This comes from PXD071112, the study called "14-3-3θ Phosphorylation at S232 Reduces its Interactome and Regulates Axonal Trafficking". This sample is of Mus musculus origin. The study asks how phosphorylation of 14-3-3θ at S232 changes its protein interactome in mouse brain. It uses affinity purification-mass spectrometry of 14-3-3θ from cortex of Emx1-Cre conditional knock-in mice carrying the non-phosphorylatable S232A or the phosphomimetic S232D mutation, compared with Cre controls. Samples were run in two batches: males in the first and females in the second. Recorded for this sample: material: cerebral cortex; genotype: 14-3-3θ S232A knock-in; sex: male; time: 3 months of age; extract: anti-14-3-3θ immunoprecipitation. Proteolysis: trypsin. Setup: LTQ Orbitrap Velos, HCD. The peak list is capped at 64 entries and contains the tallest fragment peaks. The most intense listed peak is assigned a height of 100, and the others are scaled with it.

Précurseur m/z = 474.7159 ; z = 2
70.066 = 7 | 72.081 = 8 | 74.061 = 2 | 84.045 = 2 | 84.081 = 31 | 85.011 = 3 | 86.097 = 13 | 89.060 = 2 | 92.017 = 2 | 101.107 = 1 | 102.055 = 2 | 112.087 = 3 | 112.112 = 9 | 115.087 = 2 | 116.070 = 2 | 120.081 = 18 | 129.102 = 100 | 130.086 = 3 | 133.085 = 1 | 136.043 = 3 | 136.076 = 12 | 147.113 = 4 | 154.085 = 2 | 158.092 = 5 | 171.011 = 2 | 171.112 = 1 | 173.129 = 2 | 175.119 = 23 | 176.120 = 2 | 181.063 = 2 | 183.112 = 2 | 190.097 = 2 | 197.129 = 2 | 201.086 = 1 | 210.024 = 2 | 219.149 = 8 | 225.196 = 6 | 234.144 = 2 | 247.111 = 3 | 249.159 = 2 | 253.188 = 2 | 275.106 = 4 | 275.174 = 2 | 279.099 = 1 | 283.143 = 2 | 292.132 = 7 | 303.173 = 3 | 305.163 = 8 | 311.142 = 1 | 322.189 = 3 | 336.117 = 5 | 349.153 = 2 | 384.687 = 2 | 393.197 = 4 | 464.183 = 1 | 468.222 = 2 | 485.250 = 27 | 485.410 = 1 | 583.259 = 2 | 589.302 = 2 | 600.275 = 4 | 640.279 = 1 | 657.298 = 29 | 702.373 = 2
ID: M[+31.9898]KGDYFR
Match confidence: good
Modifications: dioxidation on M1 | Bond coverage: 6 of 6 | Stretches of unproven order: none
Marked peaks:
imm. K-NH3: 84.081
imm. K: 101.107
imm. R-NH3: 112.087
imm. F: 120.081
a1: 136.043
imm. Y: 136.076
y1-NH3: 158.092
y1: 175.119
y1 iso1: 176.120
b2-NH3: 275.106
b2: 292.132
y2-NH3: 305.163
y2: 322.189
internal GDY: 336.117
b3: 349.153
y6-NH3^2: 384.687
y6^2: 393.197
b4: 464.183
y3-NH3: 468.222
y3: 485.250
y4: 600.275
y5: 657.298